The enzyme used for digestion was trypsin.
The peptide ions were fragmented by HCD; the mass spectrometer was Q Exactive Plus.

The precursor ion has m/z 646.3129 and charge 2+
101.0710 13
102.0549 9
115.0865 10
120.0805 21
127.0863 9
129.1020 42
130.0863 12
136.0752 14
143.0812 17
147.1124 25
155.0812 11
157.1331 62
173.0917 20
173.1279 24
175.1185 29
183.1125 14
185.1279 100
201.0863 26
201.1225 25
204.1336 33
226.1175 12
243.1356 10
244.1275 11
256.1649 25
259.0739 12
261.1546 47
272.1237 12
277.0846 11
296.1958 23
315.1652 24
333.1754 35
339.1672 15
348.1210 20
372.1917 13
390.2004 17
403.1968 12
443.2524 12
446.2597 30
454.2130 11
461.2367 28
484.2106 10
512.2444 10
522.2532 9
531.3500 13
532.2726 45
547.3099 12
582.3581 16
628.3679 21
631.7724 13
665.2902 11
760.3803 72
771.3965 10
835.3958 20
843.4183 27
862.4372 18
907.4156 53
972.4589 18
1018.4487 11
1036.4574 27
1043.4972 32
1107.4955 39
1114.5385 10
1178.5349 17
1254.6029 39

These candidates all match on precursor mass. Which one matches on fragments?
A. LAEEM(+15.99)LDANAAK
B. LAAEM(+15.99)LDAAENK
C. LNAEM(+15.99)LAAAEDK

B. Tally of matched b and y ions: 4 for A, 13 for B and 2 for C.

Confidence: firm
Annotated peaks: {"y1": 147.1124, "y2": 261.1546, "y3": 390.2004, "y4": 461.2367, "y5": 532.2726, "y7": 760.3803, "y8": 907.4156, "y8²⁺": 454.2130, "y9": 1036.4574, "y10": 1107.4955, "y11": 1178.5349, "b2": 185.1279, "b3": 256.1649, "y1-H2O": 129.1020, "y1-NH3": 130.0863, "y2-NH3": 244.1275, "y8-CH4SO": 843.4183, "y9-CH4SO": 972.4589, "y9-H2O": 1018.4487, "y10-CH4SO": 1043.4972, "y11-CH4SO": 1114.5385, "a2": 157.1331, "AA-CO internal": 115.0865, "AA internal": 143.0812, "AE-CO internal": 173.0917, "AE internal": 201.0863, "EM(+15.99)-H2O internal": 259.0739, "AAE internal": 272.1237, "EM(+15.99) internal": 277.0846, "AEM(+15.99) internal": 348.1210, "Imm-E": 102.0549}